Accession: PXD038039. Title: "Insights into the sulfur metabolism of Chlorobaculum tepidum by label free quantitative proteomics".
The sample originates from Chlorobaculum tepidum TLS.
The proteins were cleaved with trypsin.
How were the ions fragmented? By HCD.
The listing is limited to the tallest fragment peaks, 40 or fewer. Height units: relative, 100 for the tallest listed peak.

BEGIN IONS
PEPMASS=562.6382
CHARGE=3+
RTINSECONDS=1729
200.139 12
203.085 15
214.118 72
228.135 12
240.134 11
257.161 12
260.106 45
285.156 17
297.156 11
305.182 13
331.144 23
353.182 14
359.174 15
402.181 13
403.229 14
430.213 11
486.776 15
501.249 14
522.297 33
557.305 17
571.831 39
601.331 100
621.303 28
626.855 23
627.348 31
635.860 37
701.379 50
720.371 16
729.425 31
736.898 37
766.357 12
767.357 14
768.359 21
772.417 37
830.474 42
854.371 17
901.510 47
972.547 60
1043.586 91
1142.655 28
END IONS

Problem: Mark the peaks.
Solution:
y2-H2O+: 200.139
AM internal: 203.085
b3+: 214.118
QV internal: 228.135
a4+: 257.161
MQ internal: 260.106
b4+: 285.156
PAQ internal: 297.156
y3+: 305.182
AMQ internal: 331.144
MQV internal: 359.174
AAMQ internal: 402.181
AMQV internal: 430.213
y10++: 486.776
y11++: 522.297
y12++: 571.831
y6+: 601.331
y13-H2O++: 626.855
y13++: 635.860
y14++: 701.379
y7+: 729.425
y15++: 736.898
y16++: 772.417
y8+: 830.474
y9+: 901.510
y10+: 972.547
y11+: 1043.586
y12+: 1142.655

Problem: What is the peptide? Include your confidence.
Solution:
1. AAAAMQVAAATKPAQSAK	99%

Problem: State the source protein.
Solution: Membrane protein insertase YidC (yidC, Q8KGG2), residues 567 to 584.

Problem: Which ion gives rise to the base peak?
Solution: For m/z 601.331, the assignment is y6+: the last 6 residues (PAQSAK), charge 1+.